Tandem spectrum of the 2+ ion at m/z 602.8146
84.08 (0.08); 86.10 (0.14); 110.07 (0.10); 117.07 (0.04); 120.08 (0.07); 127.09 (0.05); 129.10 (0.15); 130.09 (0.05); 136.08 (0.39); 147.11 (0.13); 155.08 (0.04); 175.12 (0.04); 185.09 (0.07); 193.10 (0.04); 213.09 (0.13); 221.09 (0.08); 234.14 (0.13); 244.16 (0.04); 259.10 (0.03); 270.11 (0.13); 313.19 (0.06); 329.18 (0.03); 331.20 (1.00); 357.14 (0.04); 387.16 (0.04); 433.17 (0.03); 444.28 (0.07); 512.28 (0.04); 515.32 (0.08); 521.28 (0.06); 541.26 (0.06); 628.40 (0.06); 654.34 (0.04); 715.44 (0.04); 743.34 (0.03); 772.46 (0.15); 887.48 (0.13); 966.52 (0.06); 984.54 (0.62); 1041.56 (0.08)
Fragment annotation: y1 = 147.11, y2 = 234.14, y3 = 331.20, y4 = 444.28, y5 = 515.32, y6 = 628.40, y7 = 715.44, y8 = 772.46, y9 = 887.48, y10 = 984.54, y11 = 1041.56, y11++ = 521.28, b2 = 221.09, b4 = 433.17, y1-H2O = 129.10, y1-NH3 = 130.09, y3-H2O = 313.19, y10-H2O = 966.52, y11-H2O++ = 512.28, b8-H2O = 743.34, a2 = 193.10, int GP-CO = 127.09, int GP = 155.08, int PS = 185.09, int PD = 213.09, int GPD = 270.11, int GSIA = 329.18, int PDGS = 357.14, int PDGSIA = 541.26, Imm-K-NH3 = 84.08, Imm-L/I = 86.10, Imm-Y = 136.08
Putative IDs: {"YGPDGSIAIPSK": "99%"}
Precursor error: +0.9 ppm
Share of listed intensity explained: 91%
Bonds covered: 11 of 11
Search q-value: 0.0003
From protein: Succinyl-CoA:3-ketoacid-coenzyme A transferase (NEMVEDRAFT_v1g180278, A7RNT1)
Position in protein: 174-185
Protein's organism: Nematostella vectensis
Precursor neutral mass: 1203.615 Da
Order not shown by the fragments: none

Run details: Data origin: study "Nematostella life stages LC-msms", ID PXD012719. Taxonomy: Nematostella vectensis. The peptides come from proteins digested with trypsin. Measured on Q Exactive. Charge deconvolution was applied to those fragments whose charge was readable.